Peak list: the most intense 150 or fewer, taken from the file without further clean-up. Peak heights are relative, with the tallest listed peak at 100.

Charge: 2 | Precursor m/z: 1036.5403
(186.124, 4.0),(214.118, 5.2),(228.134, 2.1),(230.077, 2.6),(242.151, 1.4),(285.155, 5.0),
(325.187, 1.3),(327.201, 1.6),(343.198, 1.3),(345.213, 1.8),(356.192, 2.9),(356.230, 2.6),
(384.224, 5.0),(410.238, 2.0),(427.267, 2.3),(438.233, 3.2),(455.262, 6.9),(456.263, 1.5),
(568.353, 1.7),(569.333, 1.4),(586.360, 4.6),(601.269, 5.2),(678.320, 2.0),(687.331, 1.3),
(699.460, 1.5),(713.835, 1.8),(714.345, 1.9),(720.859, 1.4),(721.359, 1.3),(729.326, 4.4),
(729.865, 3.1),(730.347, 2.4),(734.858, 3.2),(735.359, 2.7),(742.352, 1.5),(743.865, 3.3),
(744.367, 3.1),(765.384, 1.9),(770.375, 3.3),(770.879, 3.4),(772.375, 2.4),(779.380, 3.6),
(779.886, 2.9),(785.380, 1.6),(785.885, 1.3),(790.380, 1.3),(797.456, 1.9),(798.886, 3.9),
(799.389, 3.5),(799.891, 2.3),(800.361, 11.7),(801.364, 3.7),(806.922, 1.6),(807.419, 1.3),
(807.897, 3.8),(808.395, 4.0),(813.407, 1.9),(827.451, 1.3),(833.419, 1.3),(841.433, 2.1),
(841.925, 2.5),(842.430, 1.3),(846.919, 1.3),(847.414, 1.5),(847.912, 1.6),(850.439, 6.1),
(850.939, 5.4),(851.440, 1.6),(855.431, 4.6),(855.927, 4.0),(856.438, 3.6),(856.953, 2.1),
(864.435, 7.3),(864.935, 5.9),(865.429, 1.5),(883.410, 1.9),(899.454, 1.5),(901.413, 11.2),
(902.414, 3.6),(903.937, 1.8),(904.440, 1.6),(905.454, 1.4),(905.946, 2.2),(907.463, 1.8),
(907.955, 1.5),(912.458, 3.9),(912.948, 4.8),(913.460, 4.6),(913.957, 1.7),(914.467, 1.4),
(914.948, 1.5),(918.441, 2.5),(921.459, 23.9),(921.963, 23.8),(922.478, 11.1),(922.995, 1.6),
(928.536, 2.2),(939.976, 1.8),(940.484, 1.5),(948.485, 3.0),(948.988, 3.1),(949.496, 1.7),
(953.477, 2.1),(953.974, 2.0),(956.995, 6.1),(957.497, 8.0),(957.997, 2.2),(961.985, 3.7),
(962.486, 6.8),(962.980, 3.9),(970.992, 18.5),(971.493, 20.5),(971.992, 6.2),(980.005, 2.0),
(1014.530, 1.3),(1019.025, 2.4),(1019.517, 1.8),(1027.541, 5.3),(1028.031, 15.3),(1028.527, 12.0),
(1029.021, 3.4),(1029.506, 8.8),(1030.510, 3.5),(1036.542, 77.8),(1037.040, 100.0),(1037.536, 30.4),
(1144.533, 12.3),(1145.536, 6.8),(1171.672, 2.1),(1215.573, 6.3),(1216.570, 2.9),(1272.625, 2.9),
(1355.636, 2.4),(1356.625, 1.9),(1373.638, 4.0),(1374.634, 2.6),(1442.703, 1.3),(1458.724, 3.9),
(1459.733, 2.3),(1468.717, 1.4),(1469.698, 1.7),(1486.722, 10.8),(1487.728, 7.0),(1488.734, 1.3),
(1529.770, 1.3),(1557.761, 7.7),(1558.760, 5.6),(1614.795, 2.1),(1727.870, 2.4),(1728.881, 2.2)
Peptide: NDSQRQATKDAGTIAGLNVL [high]
Mods: none | Theoretical neutral mass: 2071.0658 Da | Error: +0.1 ppm | Bond coverage: 15 of 19 | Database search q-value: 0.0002 | Source protein: Heat shock cognate 71 kDa protein (HSPA8, P11142) | Observed mass: 2071.066 Da
Explained peaks: 345.21 -> y3, 586.36 -> y6, 1171.67 -> y12, 230.08 -> b2, 601.27 -> b5, 729.33 -> b6, 800.36 -> b7, 901.41 -> b8, 1029.51 -> b9, 1144.53 -> b10, 1215.57 -> b11, 1373.64 -> b13, 1486.72 -> b14, 743.87 -> b14++, 1557.76 -> b15, 779.38 -> b15++, 1614.80 -> b16, 807.90 -> b16++, 1727.87 -> b17, 864.44 -> b17++, 921.46 -> b18++, 970.99 -> b19++, 327.20 -> y3-H2O, 569.33 -> y6-NH3, 1355.64 -> b13-H2O, 678.32 -> b13-H2O++, 1468.72 -> b14-H2O, 1469.70 -> b14-NH3, 734.86 -> b14-H2O++, 770.38 -> b15-H2O++, 798.89 -> b16-H2O++, 855.43 -> b17-H2O++, 912.46 -> b18-H2O++, 912.95 -> b18-NH3++, 961.99 -> b19-H2O++, 962.49 -> b19-NH3++, 1458.72 -> a14, 1529.77 -> a15, 1027.54 -> parent-H2O++, 1028.03 -> parent-NH3++, 1036.54 -> parent++, 186.12 -> internal NV-CO, 214.12 -> internal NV, 228.13 -> internal LN, 242.15 -> internal IAG, 285.16 -> internal GLN, 343.20 -> internal AGTI, 356.19 -> internal AGLN, 384.22 -> internal GLNV, 735.36 -> b14-H2O++ 13C, 744.37 -> b14++ 13C, 770.88 -> b15-H2O++ 13C, 779.89 -> b15++ 13C, 799.39 -> b16-H2O++ 13C, 799.89 -> b16-H2O++ 13C2, 801.36 -> b7 13C, 808.40 -> b16++ 13C, 855.93 -> b17-H2O++ 13C, 864.94 -> b17++ 13C, 865.43 -> b17++ 13C2, 902.41 -> b8 13C, 921.96 -> b18++ 13C, 962.98 -> b19-NH3++ 13C, 971.49 -> b19++ 13C, 971.99 -> b19++ 13C2, 1028.53 -> parent-NH3++ 13C, 1029.02 -> parent-NH3++ 13C2, 1030.51 -> b9 13C, 1037.04 -> parent++ 13C, 1037.54 -> parent++ 13C2, 1145.54 -> b10 13C, 1216.57 -> b11 13C, 1374.63 -> b13 13C, 1459.73 -> a14 13C, 1487.73 -> b14 13C, 1488.73 -> b14 13C2, 1558.76 -> b15 13C, 1728.88 -> b17 13C

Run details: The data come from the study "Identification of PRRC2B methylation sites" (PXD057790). The sample was taken from Homo sapiens. The protein sample was treated with chymotrypsin for digestion. Instrument: Q Exactive, HCD.